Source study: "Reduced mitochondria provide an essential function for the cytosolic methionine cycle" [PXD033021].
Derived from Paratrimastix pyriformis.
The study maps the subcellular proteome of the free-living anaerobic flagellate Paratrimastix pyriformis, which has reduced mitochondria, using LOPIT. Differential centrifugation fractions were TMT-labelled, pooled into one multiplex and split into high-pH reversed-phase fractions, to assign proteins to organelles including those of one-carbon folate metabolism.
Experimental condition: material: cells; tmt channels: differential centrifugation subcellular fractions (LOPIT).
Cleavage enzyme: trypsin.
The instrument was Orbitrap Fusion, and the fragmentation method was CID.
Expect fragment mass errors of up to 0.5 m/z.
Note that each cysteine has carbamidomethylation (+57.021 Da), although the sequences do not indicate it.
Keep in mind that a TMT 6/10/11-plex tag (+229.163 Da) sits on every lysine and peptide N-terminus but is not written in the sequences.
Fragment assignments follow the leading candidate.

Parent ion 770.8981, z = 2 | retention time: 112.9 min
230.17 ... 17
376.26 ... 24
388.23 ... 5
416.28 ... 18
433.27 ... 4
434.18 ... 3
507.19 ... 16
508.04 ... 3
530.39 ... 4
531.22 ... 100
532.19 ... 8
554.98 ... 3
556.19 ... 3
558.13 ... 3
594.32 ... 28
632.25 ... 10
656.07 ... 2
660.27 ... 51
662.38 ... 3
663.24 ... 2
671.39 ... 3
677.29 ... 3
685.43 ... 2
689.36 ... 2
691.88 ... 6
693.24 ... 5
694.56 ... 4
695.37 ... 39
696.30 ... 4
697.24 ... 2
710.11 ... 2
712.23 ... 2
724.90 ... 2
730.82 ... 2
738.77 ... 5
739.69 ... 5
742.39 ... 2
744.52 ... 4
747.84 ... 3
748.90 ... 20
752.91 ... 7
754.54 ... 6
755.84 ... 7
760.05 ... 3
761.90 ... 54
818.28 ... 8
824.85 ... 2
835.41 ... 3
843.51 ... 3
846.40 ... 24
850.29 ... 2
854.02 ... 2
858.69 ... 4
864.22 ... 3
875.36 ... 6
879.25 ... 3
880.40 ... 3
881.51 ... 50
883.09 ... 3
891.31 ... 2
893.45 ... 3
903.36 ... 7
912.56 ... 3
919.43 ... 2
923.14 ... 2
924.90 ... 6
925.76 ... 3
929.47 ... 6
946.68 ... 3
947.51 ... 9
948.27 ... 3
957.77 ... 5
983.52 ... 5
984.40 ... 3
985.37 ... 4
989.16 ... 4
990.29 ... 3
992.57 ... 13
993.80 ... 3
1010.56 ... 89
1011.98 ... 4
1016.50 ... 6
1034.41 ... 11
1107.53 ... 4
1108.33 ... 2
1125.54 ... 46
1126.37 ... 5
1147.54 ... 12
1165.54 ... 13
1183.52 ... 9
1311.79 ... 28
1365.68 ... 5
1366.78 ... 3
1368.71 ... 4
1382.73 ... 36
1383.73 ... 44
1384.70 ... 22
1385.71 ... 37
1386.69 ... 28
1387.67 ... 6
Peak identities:
376.26 → y1
388.23 → a1
416.28 → b1
507.19 → y2
508.04 → y2 M+1
531.22 → b2
532.19 → b2 M+1
594.32 → y3
632.25 → a3
660.27 → b3
677.29 → y4-H2O
695.37 → y4
696.30 → y4 M+1
761.90 → precursor-H2O²⁺
846.40 → b4
881.51 → y5
919.43 → a5
929.47 → b5-H2O
947.51 → b5
992.57 → y6-H2O
1010.56 → y6
1016.50 → b6-H2O
1034.41 → b6
1107.53 → y7-H2O
1108.33 → y7-H2O M+1
1125.54 → y7
1126.37 → y7 M+1
1147.54 → b7-H2O
1165.54 → b7
Proposed sequence: WDEWTSMK (prob. 99%)
Molecular formula: C65[13C]8H107N13[15N]2O19S | Precursor mass error: +1.2 ppm | Share of listed intensity explained: 58% | Backbone bonds with an ion: 7 of 7 | Protein: Acyl-CoA-binding protein (PAPYR_375, A0ABQ8UVK1) | Residues: 68-75 | Observed mass: 1539.782 Da | Order taken from the database: none